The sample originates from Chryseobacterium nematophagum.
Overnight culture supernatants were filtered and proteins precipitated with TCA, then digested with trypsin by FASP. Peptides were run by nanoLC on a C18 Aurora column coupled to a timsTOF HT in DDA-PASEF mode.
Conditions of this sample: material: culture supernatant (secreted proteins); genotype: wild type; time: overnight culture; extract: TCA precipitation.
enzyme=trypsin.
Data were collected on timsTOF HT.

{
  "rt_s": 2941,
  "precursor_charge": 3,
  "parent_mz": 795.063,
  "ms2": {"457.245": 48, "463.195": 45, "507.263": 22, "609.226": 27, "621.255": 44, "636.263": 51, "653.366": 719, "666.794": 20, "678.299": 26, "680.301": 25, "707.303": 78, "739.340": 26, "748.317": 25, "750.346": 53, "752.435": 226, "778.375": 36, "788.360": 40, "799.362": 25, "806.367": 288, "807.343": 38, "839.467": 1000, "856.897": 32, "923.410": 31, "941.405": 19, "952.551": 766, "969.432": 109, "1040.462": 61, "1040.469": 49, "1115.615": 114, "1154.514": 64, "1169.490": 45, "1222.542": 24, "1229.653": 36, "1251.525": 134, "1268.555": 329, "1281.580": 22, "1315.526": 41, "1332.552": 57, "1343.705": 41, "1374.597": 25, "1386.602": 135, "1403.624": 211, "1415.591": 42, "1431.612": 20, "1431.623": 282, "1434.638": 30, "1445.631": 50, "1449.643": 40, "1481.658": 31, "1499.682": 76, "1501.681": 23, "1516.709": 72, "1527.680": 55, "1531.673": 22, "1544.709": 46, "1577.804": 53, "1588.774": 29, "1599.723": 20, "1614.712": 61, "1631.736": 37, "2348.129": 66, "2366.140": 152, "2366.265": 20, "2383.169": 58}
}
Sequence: GKDGYDAVYANNYLSVPVYFK 0.99
Modified residues: none; Chemical formula: C112H159N25O33; Monoisotopic mass: 2382.1532 Da; Cleavages seen: 12 of 20; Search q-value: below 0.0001; Protein match: PorT family protein (D1632_06770, A0A3M7L980); Species: Chryseobacterium nematophagum; Order not shown by the fragments: G1-D6, P17-V18, Y19-K21
Explained peaks: 457.245 y3, 653.366 y5, 752.435 y6, 839.467 y7, 952.551 y8, 1115.615 y9, 1229.653 y10, 1343.705 y11, 1577.804 y13, 636.263 b6, 707.303 b7, 806.367 b8, 969.432 b9, 1040.469 b10, 1154.514 b11, 1268.555 b12, 1431.623 b13, 1544.709 b14, 1631.736 b15, 788.360 b8-H2O, 1251.525 b12-NH3, 1527.680 b14-NH3, 1614.712 b15-NH3, 856.897 b16-H2O^2+, 778.375 a8, 1403.624 a13, 1516.709 a14, 2383.169 precursor, 463.195 int(YANN), 507.263 int(PVYF)